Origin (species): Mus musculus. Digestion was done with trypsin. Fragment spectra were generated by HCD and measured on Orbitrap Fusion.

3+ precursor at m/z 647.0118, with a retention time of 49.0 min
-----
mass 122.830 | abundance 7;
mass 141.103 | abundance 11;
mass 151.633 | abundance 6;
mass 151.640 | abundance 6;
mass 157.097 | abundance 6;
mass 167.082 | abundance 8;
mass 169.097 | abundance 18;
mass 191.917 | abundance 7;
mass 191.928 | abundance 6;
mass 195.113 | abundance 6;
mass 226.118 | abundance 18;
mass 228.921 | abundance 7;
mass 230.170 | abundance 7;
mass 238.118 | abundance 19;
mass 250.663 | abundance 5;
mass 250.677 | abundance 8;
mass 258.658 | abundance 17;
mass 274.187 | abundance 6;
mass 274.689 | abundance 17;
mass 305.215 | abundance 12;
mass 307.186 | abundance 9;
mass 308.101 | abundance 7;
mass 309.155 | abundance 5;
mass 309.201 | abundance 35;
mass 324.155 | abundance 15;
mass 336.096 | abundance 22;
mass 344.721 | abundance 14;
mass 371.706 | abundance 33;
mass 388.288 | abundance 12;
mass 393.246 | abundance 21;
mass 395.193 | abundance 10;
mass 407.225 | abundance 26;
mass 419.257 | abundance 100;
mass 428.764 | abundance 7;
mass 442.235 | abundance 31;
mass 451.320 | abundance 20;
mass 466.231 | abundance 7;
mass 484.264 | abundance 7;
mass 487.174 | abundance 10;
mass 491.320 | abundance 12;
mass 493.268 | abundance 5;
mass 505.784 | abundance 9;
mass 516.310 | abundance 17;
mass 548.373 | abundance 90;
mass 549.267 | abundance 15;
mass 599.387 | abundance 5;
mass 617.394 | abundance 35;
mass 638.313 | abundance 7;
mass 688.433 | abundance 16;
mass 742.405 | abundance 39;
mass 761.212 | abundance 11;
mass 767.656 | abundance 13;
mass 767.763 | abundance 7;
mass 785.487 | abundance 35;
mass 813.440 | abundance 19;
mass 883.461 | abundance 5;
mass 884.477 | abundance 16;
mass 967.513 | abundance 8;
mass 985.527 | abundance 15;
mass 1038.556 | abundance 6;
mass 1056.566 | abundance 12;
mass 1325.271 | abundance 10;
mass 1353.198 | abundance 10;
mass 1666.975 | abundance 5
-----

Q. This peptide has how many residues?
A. It has 13 residues.

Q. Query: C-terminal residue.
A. It is lysine (K).

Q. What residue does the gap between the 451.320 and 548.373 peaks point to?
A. Observed difference: 97.053. Matching residue: proline (P). Residue mass: 97.053.

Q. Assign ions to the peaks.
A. {"451.320": "y1", "548.373": "y2", "274.689": "y2^2", "883.461": "y5", "442.235": "y5^2", "419.257": "b1", "516.310": "b2", "742.405": "b4", "813.440": "b5", "884.477": "b6", "985.527": "b7", "1056.566": "b8", "617.394": "y3-H3PO4", "309.201": "y3-H3PO4^2", "688.433": "y4-H3PO4", "344.721": "y4-H3PO4^2", "785.487": "y5-H3PO4", "393.246": "y5-H3PO4^2", "428.764": "y6-H3PO4^2", "967.513": "b7-H2O", "1038.556": "b8-H2O", "141.103": "int(AP-CO)", "169.097": "int(AP)", "195.113": "int(PP)", "324.155": "int(PPE)", "336.096": "int(PAS[Phospho])", "395.193": "int(PPEA)", "466.231": "int(PPEAA)", "305.215": "tag ion"}

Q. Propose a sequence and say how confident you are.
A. [TMTpro]-NPPEAATAPAS[Phospho]PK[TMTpro]
Reliability: 99%

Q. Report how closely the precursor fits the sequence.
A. The calculated value is m/z 647.0109, and the resulting error is +1.4 ppm.

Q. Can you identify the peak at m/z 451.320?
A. At m/z 451.320: y1, corresponding to the last residue (K), charge 1+.

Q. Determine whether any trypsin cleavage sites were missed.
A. Count: 0.

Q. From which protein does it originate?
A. Neural cell adhesion molecule 1 (Ncam1, P13595), residues 995 to 1007.